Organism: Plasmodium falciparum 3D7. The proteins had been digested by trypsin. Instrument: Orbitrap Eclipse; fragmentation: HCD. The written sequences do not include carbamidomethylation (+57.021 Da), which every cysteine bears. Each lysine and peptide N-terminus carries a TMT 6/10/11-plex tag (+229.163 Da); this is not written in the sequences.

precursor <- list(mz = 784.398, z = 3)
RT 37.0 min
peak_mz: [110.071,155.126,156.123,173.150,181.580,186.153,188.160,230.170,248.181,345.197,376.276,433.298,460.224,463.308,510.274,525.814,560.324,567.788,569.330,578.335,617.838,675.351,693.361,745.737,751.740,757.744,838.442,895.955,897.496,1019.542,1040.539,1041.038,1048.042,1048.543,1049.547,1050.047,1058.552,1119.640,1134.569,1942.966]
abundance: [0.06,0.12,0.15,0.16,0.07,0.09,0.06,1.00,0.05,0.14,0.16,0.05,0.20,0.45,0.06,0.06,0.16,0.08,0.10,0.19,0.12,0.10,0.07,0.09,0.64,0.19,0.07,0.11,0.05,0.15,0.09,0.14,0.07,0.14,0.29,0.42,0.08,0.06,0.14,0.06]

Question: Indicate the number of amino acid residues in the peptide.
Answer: Residue count: 12.

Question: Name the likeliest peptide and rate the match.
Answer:
#1 DDSKDDS(+79.97)KDDSK 99%

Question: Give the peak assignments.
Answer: 230.170 -> intact tag, 345.197 -> b1, 376.276 -> y1, 460.224 -> b2, 463.308 -> y2, 510.274 -> b5++, 525.814 -> y5++, 560.324 -> y3-H2O, 567.788 -> b6++, 578.335 -> y3, 617.838 -> y7-H3PO4++, 675.351 -> y4-H2O, 693.361 -> y4, 751.740 -> precursor-H3PO4+++, 838.442 -> b9-H3PO4++, 895.955 -> b10-H3PO4++, 897.496 -> y10-H3PO4++, 1019.542 -> b5, 1119.640 -> y6-H3PO4, 1134.569 -> b6

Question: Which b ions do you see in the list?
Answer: b1, b2, b5 and b6.

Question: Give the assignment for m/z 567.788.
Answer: m/z 567.788 = b6++; the first 6 residues (DDSKDD), charge 2+.

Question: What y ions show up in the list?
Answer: y1, y2, y3, y4 and y5.

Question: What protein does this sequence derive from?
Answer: Protein HIRA (PF3D7_0501800, Q8I482), residues 785 to 796.